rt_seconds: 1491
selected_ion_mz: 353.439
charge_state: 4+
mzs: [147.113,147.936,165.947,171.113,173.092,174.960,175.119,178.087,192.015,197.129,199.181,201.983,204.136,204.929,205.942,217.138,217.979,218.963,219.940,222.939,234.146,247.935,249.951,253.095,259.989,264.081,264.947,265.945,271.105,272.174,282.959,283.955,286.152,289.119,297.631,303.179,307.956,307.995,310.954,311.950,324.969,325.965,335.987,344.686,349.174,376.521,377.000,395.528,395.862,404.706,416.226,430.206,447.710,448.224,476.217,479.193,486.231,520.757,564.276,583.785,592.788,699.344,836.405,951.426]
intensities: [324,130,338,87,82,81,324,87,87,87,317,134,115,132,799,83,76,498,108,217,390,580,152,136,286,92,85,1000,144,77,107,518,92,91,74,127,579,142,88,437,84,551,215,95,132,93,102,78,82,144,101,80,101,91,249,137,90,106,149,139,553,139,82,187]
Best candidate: ILGSERPTAHDSK
Estimated probability: 0.98
Elemental formula: C59H99N19O21
Cleavages seen: 7 of 12
Precursor neutral mass: 1409.727 Da
Order not shown by the fragments: E5-A9
Fragment matches: 592.788 (y11 2+) | 234.146 (y2) | 147.113 (y1) | 199.181 (a2) | 564.276 (y10 2+) | 583.785 (y11-H2O 2+) | 349.174 (y3) | 520.757 (y9 2+) | 376.521 (y10 3+) | 486.231 (y4) | 395.862 (y11 3+ isotope) | 395.528 (y11 3+)

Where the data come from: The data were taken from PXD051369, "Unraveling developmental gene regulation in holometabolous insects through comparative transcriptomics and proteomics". The biological material was derived from Bombyx mori. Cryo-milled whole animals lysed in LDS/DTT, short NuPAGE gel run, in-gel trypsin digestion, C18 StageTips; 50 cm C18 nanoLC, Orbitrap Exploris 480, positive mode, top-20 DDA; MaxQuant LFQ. Sample conditions: material: whole animal; time: pupa, day 3 post-pupation; stage: pupa. Proteins were digested with trypsin. Recorded with HCD fragmentation (instrument: Orbitrap Exploris 480).